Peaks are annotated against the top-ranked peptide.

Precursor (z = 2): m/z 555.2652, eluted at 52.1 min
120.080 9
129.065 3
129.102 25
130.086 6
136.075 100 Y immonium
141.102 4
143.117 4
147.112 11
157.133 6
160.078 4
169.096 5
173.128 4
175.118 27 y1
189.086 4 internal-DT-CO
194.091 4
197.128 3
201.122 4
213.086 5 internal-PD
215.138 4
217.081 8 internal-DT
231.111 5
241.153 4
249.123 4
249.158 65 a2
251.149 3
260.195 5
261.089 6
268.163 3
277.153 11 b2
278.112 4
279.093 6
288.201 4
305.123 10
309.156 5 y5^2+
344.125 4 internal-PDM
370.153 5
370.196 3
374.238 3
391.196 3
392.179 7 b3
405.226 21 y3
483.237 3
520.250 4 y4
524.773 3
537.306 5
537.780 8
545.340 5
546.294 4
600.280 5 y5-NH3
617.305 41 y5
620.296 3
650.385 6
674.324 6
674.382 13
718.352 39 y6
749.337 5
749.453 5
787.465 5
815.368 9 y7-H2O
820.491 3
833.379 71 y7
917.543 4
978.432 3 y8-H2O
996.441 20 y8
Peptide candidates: {"LYDTPDMVR": "high"}
PTMs: none; Calculated monoisotopic mass: 1108.5223 Da; Precursor error: -5.8 ppm; Intensity explained: 65%; Protein: Nebulin (Neb, A0A571BF58); Location: 5829-5837; Cleavage: one end was not made by the enzyme

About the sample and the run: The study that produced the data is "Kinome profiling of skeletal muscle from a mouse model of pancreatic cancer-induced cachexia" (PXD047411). Species sampled: Mus musculus. Recorded for this sample: strain: C57BL/6J; material: quadriceps muscle; extract: multiplexed kinase inhibitor bead enrichment. Proteolysis was carried out with trypsin. MS/MS on Q Exactive HF, fragmentation by HCD.